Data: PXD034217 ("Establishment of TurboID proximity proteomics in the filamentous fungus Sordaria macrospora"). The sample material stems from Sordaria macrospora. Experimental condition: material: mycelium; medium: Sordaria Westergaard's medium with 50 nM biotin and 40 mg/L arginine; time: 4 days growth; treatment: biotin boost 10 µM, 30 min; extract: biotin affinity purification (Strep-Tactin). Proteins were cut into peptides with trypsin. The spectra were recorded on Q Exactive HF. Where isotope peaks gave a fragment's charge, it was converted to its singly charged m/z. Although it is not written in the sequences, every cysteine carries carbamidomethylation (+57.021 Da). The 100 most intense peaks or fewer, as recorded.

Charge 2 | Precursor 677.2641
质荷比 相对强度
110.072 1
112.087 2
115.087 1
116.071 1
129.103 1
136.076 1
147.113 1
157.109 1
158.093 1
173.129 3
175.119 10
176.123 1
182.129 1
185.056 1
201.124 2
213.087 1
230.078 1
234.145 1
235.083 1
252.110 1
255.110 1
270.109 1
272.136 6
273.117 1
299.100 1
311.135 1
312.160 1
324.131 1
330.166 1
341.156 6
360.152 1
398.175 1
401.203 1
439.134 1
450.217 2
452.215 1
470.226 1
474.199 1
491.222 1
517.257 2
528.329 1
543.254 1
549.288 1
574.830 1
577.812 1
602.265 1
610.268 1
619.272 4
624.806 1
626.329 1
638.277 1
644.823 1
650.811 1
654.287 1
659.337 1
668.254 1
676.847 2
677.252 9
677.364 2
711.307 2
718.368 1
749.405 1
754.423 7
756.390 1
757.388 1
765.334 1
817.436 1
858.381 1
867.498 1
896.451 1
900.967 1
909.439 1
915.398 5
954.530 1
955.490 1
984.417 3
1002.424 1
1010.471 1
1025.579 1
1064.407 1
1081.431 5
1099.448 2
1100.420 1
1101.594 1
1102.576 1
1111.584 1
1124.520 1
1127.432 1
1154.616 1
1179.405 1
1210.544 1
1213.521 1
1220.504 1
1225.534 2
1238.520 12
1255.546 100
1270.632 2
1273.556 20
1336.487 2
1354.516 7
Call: RDS(+79.97)GFGYGGSDR, very strong
Modified residues: phosphorylation on S3
Chemical formula: C52H77N18O23P
Mass error: -0.7 ppm
Explained intensity: 19%
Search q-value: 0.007
Measured neutral mass: 1352.514 Da
Residues the ladder does not order: R1-D2, G8-D11
Peaks accounted for:
* 175.119 = y(1) +R
* 491.222 = y(5)
* 654.287 = y(6) +Y
* 711.307 = y(7) +G
* 858.381 = y(8) +F
* 915.398 = y(9) +G
* 272.136 = b(2) +RD
* 439.134 = b(3) +S(+79.97)
* 1179.405 = b(11)
* 157.109 = y(1)-18
* 158.093 = y(1)-17
* 273.117 = y(2)-17
* 360.152 = y(3)-17
* 474.199 = y(5)-17
* 984.417 = y(10)-98
* 1099.448 = y(11)-98
* 255.110 = b(2)-17
* 341.156 = b(3)-98
* 398.175 = b(4)-98
* 602.265 = b(6)-98
* 765.334 = b(7)-98
* 1081.431 = b(11)-98
* 668.254 = prec-18(2+)
* 112.087 = immonium R-17
* 136.076 = immonium Y
* 176.123 = y(1) iso1